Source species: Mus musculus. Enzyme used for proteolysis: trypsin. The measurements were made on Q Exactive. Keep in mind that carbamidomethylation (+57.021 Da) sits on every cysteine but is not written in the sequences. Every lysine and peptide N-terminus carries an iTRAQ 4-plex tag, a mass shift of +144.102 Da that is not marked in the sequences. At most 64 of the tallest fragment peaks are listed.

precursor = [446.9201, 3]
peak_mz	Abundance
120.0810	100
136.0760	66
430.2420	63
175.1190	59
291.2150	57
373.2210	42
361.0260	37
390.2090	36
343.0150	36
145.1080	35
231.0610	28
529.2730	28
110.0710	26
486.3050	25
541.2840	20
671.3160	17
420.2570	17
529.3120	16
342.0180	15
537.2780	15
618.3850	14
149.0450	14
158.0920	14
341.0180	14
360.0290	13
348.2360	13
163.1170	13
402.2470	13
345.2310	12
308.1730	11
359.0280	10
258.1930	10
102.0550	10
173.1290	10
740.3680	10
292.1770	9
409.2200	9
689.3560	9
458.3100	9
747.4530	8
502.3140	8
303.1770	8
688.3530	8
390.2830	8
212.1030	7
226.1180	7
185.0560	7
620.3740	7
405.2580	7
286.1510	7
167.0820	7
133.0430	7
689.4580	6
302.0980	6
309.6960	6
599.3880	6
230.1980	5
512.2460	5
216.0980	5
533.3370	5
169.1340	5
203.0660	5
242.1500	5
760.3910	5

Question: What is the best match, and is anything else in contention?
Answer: IDIIPNPQER 99%

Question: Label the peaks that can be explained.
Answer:
mz,ion
102.06,immonium E
145.11,cleaved tag
158.09,y1-NH3
175.12,y1
230.20,a1
258.19,b1
286.15,y2-H2O
373.22,b2
458.31,a3
486.31,b3
512.25,y4-NH3
529.27,y4
541.28,y9²⁺
599.39,b4
740.37,y6

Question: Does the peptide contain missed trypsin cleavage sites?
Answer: Zero missed sites.